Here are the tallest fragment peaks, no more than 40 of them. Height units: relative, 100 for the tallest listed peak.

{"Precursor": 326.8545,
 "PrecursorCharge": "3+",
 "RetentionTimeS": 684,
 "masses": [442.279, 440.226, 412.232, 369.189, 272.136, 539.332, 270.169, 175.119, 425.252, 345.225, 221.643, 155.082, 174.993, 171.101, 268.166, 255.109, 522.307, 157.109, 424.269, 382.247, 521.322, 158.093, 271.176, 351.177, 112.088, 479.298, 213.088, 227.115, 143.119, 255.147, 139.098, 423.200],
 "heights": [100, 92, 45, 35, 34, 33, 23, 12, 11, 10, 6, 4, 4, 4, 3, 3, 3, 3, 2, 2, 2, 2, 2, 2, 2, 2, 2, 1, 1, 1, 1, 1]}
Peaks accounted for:
175.12 → y(1)+
345.23 → y(3)+
442.28 → y(4)+
221.64 → y(4)++
539.33 → y(5)+
270.17 → y(5)++
272.14 → b(2)+
369.19 → b(3)+
440.23 → b(4)+
157.11 → y(1)-H2O+
158.09 → y(1)-NH3+
271.18 → y(2)-NH3+
424.27 → y(4)-H2O+
425.25 → y(4)-NH3+
522.31 → y(5)-NH3+
255.11 → b(2)-NH3+
351.18 → b(3)-H2O+
423.20 → b(4)-NH3+
412.23 → a(4)+
155.08 → internal-PG
213.09 → internal-DP
268.17 → internal-PGL
112.09 → imm. R-NH3
Leading candidate: RDPAPPGLR (prob. 0.99)
Calculated monoisotopic mass: 977.5407 Da
Bond coverage: 6 of 8
Protein match: Protein scribble homolog (SCRIB, Q14160)
Taxon: Homo sapiens

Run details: Sample species: Homo sapiens. For digestion, trypsin was used. Fragmentation method: HCD.